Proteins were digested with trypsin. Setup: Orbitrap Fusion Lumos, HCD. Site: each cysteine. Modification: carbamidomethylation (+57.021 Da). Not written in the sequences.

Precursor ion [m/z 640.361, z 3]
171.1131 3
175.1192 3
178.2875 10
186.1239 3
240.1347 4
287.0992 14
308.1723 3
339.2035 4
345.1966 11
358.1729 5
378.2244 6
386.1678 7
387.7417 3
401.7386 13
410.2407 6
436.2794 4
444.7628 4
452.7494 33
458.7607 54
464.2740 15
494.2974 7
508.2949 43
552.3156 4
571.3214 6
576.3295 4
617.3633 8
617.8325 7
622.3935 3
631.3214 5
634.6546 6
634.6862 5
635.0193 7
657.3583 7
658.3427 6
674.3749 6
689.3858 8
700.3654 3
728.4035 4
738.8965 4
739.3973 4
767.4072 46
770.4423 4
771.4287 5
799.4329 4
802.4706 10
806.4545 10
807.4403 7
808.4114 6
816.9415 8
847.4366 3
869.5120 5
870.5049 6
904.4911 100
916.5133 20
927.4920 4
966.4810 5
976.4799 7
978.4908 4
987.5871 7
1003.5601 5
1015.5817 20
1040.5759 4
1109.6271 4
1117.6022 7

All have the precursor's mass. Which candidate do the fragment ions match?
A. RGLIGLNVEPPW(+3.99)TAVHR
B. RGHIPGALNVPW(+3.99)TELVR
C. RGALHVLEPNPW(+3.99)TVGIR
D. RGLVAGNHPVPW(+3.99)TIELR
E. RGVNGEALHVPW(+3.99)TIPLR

B: RGHIPGALNVPW(+3.99)TELVR.

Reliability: 90%
Assignments: 175.1192 [y1]; 308.1723 [int(GHI)]; 339.2035 [int(IPGA)]; 345.1966 [b7++]; 401.7386 [b8++]; 436.2794 [a4]; 452.7494 [y7++]; 458.7607 [b9++]; 464.2740 [b4]; 508.2949 [b10++]; 552.3156 [int(PGALNV)]; 617.3633 [y5]; 634.6862 [precursor-NH3+++]; 635.0193 [precursor-NH3+++ 13C]; 689.3858 [b7]; 728.4035 [y13++]; 802.4706 [b8]; 807.4403 [y6]; 904.4911 [y7]; 916.5133 [b9]; 987.5871 [a10]; 1003.5601 [y8]; 1015.5817 [b10]; 1117.6022 [y9]